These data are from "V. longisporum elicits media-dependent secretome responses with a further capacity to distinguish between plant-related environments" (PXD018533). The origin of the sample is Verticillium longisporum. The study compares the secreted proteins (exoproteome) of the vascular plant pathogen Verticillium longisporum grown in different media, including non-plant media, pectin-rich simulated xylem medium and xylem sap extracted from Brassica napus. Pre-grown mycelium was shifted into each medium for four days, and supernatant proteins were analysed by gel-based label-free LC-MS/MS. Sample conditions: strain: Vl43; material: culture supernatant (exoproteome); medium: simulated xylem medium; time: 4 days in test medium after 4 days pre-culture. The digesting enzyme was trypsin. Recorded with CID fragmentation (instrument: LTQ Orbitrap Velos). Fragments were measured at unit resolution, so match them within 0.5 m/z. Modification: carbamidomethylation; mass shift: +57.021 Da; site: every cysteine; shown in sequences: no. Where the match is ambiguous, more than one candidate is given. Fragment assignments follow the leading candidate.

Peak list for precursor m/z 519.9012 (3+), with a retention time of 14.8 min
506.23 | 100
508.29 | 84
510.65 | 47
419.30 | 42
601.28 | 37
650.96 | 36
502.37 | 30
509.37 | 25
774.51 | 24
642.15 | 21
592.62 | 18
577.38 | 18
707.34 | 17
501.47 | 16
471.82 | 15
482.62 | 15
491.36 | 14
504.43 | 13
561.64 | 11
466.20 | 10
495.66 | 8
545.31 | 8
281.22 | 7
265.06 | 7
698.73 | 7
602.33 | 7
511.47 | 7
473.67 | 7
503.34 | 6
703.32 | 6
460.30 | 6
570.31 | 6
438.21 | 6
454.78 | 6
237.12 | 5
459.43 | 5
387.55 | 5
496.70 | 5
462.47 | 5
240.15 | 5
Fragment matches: 419.30 y3+ +EDR | 506.23 y4+ +S | 577.38 y5+ +A | 504.43 y9++ | 601.28 y11++ +GH | 650.96 y12++ +V | 707.34 y13++ +L | 491.36 b10++ | 570.31 b12++ +AS | 240.15 b3-H2O+
Assignment: GSLVGHSDNNASEDR (99%)
Molecular formula: C60H96N22O27
Precursor mass error: +0.2 ppm
Cleavages seen: 7 of 14
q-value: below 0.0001
Residues whose order the peaks leave open: G1-S2, G5-H6, S7-N10, E13-R15